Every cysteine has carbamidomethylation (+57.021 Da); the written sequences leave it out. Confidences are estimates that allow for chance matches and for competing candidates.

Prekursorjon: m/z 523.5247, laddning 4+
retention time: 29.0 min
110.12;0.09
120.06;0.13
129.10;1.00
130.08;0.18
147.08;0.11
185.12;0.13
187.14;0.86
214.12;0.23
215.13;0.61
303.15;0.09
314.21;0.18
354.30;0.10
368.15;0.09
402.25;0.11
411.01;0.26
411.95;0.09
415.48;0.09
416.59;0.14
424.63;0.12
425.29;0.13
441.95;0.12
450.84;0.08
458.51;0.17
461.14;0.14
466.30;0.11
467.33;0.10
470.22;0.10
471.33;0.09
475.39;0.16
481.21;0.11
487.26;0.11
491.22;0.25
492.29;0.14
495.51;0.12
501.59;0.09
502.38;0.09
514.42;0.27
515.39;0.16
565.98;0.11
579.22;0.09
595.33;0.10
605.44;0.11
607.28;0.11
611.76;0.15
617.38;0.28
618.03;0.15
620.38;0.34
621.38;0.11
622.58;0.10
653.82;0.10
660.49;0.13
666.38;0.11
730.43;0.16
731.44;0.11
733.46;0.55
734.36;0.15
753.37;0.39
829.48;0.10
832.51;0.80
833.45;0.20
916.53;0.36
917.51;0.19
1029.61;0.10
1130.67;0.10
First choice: IKGCHDHLTLSVSRPENK
Confidence: 99%
Modified residues: only the fixed ones | Molecular formula: C88H147N29O28S | Theoretical neutral mass: 2090.0691 Da | Precursor mass error: +0.3 ppm | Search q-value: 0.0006 | Organism: Mus musculus | Measured neutral mass: 2090.070 Da
Explained peaks: 110.12 immonium H | 129.10 y1-H2O | 147.08 y1 | 214.12 a2 | 415.48 y11+++ or y7++ | 424.63 b7++ | 461.14 y12+++ | 470.22 y4-NH3 | 481.21 b8++ | 487.26 y4 | 565.98 y10++ | 579.22 b5-NH3 or b10-H2O++ | 730.43 y6 | 829.48 y7 | 916.53 y8 | 917.51 y8 M+1 | 1029.61 y9 | 1130.67 y10

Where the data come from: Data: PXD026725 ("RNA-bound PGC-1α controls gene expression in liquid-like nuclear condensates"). The sample analysed here came from Mus musculus. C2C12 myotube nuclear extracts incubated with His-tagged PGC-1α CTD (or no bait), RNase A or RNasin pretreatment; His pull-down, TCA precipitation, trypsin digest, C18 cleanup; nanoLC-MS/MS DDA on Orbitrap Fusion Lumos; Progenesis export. Digested with trypsin. The fragment scans are low resolution (about ±0.5 m/z).